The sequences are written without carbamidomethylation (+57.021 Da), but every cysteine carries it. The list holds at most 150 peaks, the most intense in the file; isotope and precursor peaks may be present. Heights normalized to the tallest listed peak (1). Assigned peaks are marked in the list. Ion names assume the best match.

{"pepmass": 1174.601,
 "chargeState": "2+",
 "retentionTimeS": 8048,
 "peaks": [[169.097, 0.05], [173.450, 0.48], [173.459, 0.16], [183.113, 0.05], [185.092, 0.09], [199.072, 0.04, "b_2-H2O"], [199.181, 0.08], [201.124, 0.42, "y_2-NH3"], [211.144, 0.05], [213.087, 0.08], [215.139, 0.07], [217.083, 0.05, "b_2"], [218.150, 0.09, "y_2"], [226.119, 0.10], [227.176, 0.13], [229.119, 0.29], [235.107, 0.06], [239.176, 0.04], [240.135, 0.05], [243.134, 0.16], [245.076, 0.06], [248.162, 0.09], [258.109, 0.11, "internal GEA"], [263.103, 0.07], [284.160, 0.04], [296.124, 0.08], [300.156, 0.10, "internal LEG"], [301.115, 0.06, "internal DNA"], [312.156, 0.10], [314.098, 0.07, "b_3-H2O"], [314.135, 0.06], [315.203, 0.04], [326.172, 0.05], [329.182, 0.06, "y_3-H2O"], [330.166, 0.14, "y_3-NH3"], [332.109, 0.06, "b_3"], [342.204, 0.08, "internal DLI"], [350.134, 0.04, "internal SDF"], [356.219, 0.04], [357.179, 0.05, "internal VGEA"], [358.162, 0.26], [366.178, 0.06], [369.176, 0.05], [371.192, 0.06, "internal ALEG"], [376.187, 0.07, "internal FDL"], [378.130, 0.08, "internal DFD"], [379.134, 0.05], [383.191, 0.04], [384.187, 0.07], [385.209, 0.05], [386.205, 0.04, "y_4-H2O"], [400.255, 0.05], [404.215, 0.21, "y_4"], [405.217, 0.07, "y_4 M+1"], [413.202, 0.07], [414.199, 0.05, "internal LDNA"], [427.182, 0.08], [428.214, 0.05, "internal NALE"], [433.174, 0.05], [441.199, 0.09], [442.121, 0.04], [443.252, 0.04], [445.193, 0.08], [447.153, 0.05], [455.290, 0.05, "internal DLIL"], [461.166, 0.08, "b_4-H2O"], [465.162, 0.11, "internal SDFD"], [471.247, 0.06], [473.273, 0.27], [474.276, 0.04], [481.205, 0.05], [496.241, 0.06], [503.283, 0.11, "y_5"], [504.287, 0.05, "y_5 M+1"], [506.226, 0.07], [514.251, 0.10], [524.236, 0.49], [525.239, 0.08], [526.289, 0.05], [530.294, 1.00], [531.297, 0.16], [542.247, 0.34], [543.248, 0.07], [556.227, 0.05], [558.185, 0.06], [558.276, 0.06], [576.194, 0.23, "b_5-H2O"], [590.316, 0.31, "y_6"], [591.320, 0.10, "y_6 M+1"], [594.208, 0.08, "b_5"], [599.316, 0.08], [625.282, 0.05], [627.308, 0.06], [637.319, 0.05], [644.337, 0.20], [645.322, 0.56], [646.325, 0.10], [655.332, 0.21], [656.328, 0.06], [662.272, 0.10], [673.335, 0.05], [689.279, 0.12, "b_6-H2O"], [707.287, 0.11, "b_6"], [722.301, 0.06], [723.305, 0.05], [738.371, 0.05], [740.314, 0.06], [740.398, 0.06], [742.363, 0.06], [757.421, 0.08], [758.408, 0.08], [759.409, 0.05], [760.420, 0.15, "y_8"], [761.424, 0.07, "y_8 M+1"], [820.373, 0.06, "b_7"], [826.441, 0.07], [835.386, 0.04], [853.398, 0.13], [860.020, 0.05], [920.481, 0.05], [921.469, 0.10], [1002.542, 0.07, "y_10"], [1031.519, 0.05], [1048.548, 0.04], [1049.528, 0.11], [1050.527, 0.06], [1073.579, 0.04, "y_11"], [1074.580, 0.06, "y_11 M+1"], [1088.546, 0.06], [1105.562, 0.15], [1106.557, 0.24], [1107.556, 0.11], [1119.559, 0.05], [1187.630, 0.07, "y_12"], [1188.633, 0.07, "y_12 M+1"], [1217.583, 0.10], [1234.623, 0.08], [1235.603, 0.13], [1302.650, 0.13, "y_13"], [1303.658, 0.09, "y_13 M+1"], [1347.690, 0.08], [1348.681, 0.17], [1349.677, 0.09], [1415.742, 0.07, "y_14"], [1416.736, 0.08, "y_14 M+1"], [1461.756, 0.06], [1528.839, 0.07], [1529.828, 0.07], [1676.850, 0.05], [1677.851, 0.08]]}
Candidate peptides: {"ESDFDLILLDNALEGISVGEAK": "confident, 99%"}
Molecular formula: C103H166N24O38
Share of listed intensity explained: 28%
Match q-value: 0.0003
Protein: Sigma-54 interaction domain protein (atoC, D5RBS7)
Protein positions: 43-64
Stretches of unproven order: E1-S2, F4-D5, L13-E14, G15-I16, G19-E20, A21-K22

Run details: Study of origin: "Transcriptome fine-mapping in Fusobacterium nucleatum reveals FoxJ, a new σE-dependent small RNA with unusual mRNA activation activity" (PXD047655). The sample is from Fusobacterium nucleatum subsp. nucleatum ATCC 23726. Recorded for this sample: strain: ATCC 23726; material: cells; genome: NZ_CP028109.1. Digest: trypsin. MS/MS on Orbitrap Fusion, fragmentation by HCD.